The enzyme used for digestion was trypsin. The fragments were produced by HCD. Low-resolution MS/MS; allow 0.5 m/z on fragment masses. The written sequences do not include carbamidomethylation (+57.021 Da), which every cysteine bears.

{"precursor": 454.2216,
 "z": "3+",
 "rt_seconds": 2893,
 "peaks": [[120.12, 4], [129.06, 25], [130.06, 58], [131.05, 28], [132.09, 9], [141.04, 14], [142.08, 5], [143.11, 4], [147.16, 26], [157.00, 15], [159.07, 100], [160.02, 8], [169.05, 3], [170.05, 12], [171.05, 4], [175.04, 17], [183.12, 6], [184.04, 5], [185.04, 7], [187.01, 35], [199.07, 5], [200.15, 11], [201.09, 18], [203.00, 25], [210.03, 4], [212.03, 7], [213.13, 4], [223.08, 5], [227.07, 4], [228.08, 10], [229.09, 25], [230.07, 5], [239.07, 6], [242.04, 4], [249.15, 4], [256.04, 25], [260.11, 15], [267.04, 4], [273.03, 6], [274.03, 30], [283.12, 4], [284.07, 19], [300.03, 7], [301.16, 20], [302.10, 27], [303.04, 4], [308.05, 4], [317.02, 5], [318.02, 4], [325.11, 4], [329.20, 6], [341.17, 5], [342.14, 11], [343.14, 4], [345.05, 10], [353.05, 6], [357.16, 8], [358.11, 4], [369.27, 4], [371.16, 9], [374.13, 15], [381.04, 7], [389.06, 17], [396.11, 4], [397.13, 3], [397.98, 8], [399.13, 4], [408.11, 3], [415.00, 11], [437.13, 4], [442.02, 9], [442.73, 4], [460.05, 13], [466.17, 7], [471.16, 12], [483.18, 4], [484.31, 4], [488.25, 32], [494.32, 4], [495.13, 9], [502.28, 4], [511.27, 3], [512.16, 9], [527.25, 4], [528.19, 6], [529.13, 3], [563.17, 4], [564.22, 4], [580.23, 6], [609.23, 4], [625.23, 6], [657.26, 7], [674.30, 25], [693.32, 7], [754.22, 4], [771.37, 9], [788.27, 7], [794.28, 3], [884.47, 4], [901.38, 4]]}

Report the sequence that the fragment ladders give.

At charge 3+, a precursor m/z of 454.2216 gives a neutral mass of 1359.643 Da.

y series (read from the C-terminus; start 19.018, water plus a proton):
y1 147.16: +128.14 = K/Q
y2 260.11: +112.95 = L/I
y3 374.13: +114.02 = N
y4 488.25: +114.12 = N
y5 674.30: +186.05 = W
y6 788.27: +113.97 = N
y7 901.38: +113.11 = L/I
Delta mass, final y ion to intact peptide (MH+): 459.27 = a stretch of undetermined residues

b ladder as read from the N-terminus, with a proton (1.007) as the base:
b? 274.03: +273.02 = a gap that could be C(+57.02) + L/I, or S + W
b? 345.05: +71.02 = A
b? 460.05: +115.00 = D

Combined: {273.02}ADLNWNNL(K/Q). These steps give only the mass of each gap. L = Leu or Ile.

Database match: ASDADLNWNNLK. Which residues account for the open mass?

273.02: ASD, 273.096 by calculation
Peptide mass: 1359.642 Da (calculated).

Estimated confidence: almost certain, 99%
Interpreted peaks: y1-H2O+ (129.06); y1-NH3+ (130.06); b2-H2O+ (141.04); y1+ (147.16); Imm-W (159.07); b3-H2O+ (256.04); y2+ (260.11); b3+ (274.03); b4+ (345.05); y3-NH3+ (357.16); y3+ (374.13); b5+ (460.05); y4-NH3+ (471.16); y4+ (488.25); y5+ (674.30); y6+ (788.27); y7+ (901.38)